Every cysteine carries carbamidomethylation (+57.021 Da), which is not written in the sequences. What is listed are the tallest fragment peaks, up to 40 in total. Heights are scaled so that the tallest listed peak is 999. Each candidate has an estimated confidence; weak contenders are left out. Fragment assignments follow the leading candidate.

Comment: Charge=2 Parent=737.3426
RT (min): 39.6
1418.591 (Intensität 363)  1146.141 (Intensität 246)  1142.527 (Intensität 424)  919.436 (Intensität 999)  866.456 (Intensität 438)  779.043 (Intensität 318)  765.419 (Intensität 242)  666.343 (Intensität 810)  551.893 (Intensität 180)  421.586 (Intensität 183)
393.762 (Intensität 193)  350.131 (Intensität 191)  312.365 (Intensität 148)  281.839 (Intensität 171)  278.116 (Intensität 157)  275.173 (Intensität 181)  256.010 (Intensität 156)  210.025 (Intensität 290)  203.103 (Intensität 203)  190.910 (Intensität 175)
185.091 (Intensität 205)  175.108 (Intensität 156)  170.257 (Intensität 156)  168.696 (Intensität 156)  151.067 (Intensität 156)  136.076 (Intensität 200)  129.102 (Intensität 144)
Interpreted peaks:
y1-H2O 129.10
imm(Y) 136.08
a2 175.11
b2-H2O 185.09
b2 203.10
y3 275.17
y6 666.34
y7 765.42
y8 866.46
y10 1142.53
Matches: {"TTEM(+15.99)ETVYDLGAK": "confident, 99%"}
PTMs: oxidation on M4 | Elemental formula: C62H100N14O25S | Monoisotopic mass: 1472.6705 Da | Error: +0.1 ppm | Explained intensity: 41% | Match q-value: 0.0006 | Measured neutral mass: 1472.671 Da | Order not shown by the fragments: M4-E5, Y8-L10, G11-K13

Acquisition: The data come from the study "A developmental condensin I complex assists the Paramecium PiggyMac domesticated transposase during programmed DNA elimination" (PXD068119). In terms of species, the sample is from Paramecium tetraurelia. Digestion was done with trypsin. The mass spectrometer was timsTOF Pro 2.